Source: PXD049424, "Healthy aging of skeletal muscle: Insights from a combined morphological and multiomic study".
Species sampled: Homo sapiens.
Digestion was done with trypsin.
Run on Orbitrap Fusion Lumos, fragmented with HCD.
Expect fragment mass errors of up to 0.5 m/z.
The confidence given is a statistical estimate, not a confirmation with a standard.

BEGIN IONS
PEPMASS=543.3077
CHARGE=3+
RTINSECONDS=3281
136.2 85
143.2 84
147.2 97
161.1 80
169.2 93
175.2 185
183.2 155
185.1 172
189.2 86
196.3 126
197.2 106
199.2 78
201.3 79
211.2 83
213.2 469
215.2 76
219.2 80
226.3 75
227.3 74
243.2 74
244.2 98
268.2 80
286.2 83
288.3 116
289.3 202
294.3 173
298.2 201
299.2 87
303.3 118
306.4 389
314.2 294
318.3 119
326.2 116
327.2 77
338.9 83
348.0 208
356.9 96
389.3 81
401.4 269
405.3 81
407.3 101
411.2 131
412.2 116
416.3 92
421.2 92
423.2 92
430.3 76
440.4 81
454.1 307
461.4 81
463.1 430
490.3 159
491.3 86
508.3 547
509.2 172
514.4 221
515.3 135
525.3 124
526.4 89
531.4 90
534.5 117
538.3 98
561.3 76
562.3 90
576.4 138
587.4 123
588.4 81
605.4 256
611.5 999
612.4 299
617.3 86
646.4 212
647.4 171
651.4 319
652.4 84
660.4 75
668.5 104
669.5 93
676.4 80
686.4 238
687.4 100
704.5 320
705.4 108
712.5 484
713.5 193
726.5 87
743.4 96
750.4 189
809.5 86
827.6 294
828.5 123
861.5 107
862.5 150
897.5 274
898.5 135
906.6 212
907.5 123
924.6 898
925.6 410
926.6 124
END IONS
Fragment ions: y1 (175.2), y2 (288.3), y3 (401.4), y3^2 (201.3), y4 (514.4), y5 (611.5), y5^2 (306.4), y6 (712.5), y7 (827.6), y8 (924.6), y8^2 (463.1), b2 (244.2), b3 (407.3), b4 (508.3), b5 (605.4), b6 (704.5), b2-18 (226.3), b3-18 (389.3), b4-18 (490.3), immonium Y (136.2), b4 13C (509.2), y5 13C (612.4), b6 13C (705.4), y6 13C (713.5), y7 13C (828.5), y8 13C (925.6)
Possible identities:
#1 DKYTPVPDTPILIR, 99%
Modified residues: none
Calculated mass: 1626.8981 Da
Precursor mass error: +1.9 ppm
Explained intensity: 44%
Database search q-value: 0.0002
Protein match: Nebulin (NEB, P20929)
Protein's organism: Homo sapiens
Neutral mass: 1626.901 Da
Order not fixed by the main ion series: D1-K2